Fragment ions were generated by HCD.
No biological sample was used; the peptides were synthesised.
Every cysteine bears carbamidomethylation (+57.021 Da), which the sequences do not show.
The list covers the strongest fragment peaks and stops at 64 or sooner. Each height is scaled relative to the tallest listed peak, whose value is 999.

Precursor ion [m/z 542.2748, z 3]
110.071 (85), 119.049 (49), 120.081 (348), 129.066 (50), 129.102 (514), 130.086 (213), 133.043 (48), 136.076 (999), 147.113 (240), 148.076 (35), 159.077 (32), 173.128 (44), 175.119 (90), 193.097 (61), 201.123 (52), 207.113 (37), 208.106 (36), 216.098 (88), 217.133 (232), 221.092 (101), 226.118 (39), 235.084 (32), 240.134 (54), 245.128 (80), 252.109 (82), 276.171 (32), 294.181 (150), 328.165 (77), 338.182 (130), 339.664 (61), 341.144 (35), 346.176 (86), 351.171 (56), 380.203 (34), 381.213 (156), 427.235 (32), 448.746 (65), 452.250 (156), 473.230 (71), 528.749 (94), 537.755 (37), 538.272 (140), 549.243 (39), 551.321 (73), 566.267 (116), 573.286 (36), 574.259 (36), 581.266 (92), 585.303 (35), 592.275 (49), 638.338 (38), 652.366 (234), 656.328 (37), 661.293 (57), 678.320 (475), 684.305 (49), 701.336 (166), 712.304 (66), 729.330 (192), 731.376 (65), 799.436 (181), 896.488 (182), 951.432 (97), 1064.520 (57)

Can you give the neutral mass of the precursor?
The neutral mass is 1623.803 Da, from (m/z − 1.00728) × 3.

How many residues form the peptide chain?
14 residues in total.

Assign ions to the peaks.
147.113	y1
294.181	y2
381.213	y3
452.250	y4
551.321	y5
652.366	y6
799.436	y7
896.488	y8
448.746	y8^2
731.376	y13^2
221.092	b2
592.275	b5
729.330	b6
537.755	b9^2
129.102	y1-18
130.086	y1-17
276.171	y2-18
574.259	b5-18
712.304	b6-17
528.749	b9-18^2
193.097	a2
701.336	a6
159.077	internal-AS
173.128	internal-TV-28
201.123	internal-TV
217.133	internal-PF-28
245.128	internal-PF
252.109	internal-NH
328.165	internal-PFT-18
346.176	internal-PFT
380.203	internal-KNH
110.071	imm(H)
120.081	imm(F)
136.076	imm(Y)

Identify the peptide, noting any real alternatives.
YGEKNHPFTVASFK (99%)

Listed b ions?
b2, b5, b6 and b9.